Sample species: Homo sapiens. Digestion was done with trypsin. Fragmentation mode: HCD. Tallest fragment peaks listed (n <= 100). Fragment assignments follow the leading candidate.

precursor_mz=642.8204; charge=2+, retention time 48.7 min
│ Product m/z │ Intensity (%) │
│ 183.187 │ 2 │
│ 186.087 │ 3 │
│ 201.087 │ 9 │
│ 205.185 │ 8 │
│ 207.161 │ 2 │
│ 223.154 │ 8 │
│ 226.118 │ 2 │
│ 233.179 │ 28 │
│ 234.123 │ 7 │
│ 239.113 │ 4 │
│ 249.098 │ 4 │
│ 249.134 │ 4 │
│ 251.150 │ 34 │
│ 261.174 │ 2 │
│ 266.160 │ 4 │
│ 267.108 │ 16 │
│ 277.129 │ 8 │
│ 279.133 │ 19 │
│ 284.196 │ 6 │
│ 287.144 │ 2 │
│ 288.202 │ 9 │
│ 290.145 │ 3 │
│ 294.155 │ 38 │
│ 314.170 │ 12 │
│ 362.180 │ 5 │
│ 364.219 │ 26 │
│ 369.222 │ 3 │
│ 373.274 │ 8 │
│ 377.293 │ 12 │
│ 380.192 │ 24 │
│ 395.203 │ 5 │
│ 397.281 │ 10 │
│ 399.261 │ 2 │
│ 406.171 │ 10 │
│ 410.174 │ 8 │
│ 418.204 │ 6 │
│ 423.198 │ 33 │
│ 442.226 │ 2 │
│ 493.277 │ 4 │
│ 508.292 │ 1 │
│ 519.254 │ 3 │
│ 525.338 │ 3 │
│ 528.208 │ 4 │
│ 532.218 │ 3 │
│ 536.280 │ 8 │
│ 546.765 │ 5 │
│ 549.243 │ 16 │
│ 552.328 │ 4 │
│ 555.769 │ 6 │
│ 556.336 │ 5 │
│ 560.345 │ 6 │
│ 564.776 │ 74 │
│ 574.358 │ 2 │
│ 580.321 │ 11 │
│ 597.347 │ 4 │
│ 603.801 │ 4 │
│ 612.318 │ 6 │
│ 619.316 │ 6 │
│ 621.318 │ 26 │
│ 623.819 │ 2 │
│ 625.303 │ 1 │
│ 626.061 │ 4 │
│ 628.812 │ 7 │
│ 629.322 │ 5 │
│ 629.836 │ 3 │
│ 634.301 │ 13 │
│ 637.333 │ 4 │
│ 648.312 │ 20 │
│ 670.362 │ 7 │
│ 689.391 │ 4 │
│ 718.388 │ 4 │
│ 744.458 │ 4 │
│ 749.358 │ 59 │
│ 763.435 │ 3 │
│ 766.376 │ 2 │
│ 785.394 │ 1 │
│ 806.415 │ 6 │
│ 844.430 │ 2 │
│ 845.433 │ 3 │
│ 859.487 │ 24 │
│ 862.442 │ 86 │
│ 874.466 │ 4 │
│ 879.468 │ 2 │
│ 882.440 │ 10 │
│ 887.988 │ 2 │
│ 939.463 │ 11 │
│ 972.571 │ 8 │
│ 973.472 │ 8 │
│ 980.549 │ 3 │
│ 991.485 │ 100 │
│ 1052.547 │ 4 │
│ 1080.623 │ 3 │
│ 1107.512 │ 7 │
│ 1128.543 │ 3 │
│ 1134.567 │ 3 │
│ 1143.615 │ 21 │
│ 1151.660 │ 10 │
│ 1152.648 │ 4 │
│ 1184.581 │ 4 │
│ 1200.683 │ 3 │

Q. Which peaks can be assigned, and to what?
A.
ion	m/z
internal-HE-CO	239.113
internal-HE-H2O	249.098
a2	266.160
internal-HE	267.108
y2	290.145
b2	294.155
internal-HEL-H2O	362.180
internal-HEL	380.192
a3	395.203
y3	418.204
b3	423.198
y4-NH3	532.218
b4	536.280
b9-H2O 2+	546.765
y4	549.243
b9 2+	555.769
y9 2+	564.776
b5-H2O	619.316
parent-NH3 2+	634.301
b5	637.333
y5	648.312
b6-H2O	718.388
y6	749.358
y7-H2O	844.430
y7	862.442
y8-H2O	973.472
y8	991.485
y9	1128.543

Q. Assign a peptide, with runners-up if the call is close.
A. (+43.01)-LHELTVMQDR
Confidence in the match: firm

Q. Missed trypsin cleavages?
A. None present.

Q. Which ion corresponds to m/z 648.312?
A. The peak at m/z 648.312 comes from y5, that is, the last 5 residues (VMQDR), charge 1+.